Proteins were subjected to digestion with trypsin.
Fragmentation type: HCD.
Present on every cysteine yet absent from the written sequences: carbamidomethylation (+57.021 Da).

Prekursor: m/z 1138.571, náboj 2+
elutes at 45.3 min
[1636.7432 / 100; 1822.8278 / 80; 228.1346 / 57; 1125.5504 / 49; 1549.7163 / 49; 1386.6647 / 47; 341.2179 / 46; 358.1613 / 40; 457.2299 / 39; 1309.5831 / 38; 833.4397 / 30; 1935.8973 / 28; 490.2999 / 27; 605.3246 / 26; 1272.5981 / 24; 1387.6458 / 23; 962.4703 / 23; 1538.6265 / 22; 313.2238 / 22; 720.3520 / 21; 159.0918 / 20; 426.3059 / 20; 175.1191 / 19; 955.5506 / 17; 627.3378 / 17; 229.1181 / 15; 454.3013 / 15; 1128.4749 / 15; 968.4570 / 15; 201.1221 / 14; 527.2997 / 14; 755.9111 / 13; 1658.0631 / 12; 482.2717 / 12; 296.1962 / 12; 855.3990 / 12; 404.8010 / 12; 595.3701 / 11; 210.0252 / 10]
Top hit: GGLLLWSYNFYEIDDTTIR
Estimated probability: 0.99
Mods: none
Theoretical neutral mass: 2275.1161 Da
Matched intensity: 74%
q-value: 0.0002
Measured neutral mass: 2275.127 Da
Residues the ladder does not order: G1-L3, T16-I18
Fragment ions:
[1636.7432 / 100 y13; 1822.8278 / 80 y14; 228.1346 / 57 b3; 1125.5504 / 49 y9; 1549.7163 / 49 y12; 1386.6647 / 47 y11; 341.2179 / 46 b4; 358.1613 / 40 int EID; 457.2299 / 39 n/a; 1309.5831 / 38 n/a; 833.4397 / 30 y7; 1935.8973 / 28 y15; 490.2999 / 27 y4; 605.3246 / 26 y5; 1272.5981 / 24 y10; 1387.6458 / 23 n/a; 962.4703 / 23 y8; 1538.6265 / 22 n/a; 313.2238 / 22 a4; 720.3520 / 21 y6; 159.0918 / 20 Imm-W; 426.3059 / 20 a5; 175.1191 / 19 y1; 955.5506 / 17 n/a; 627.3378 / 17 n/a; 229.1181 / 15 int ID; 454.3013 / 15 b5; 1128.4749 / 15 n/a; 968.4570 / 15 y15^2; 201.1221 / 14 int ID-CO; 527.2997 / 14 n/a; 755.9111 / 13 n/a; 1658.0631 / 12 n/a; 482.2717 / 12 n/a; 296.1962 / 12 n/a; 855.3990 / 12 n/a; 404.8010 / 12 n/a; 595.3701 / 11 n/a; 210.0252 / 10 n/a]